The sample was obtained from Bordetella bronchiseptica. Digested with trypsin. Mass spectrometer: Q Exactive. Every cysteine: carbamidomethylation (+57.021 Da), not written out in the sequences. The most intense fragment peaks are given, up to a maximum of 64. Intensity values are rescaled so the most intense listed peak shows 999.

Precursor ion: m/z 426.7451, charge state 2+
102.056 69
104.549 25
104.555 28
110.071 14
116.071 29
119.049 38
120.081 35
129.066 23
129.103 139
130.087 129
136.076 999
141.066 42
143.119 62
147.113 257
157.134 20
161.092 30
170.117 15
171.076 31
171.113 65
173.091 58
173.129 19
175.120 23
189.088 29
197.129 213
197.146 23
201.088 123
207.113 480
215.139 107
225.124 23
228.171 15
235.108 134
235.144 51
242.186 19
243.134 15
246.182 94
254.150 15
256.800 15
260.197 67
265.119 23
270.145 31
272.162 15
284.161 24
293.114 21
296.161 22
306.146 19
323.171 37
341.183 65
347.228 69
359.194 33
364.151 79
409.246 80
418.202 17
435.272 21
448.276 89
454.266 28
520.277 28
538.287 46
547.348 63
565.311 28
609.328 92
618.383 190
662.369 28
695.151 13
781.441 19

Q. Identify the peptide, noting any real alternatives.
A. AYAVTSLK, near certain

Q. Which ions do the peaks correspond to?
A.
immonium Y	136.076
a2	207.113
y1	147.113
y6	618.383
y1-H2O	129.103
b2	235.108
y1-NH3	130.087
y4	448.276
y3	347.228
y2	260.197
int. AV	171.113
y5	547.348
int. AV-CO	143.119
int. AVTS	359.194
int. TS-H2O	171.076
int. TS-CO	161.092
int. TS	189.088
y7	781.441
b3	306.146
y2-H2O	242.186
int. AVT-H2O	254.150
int. AVT	272.162

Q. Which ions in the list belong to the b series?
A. b2 and b3.

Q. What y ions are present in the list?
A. y1, y2, y3, y4, y5, y6 and y7.

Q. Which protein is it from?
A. Tripartite tricarboxylate transporter family receptor (L490_3794, A0ABR4RB56), residues 220 to 227.

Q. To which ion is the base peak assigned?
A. m/z 136.076 is labelled immonium Y, which refers to the immonium ion of tyrosine.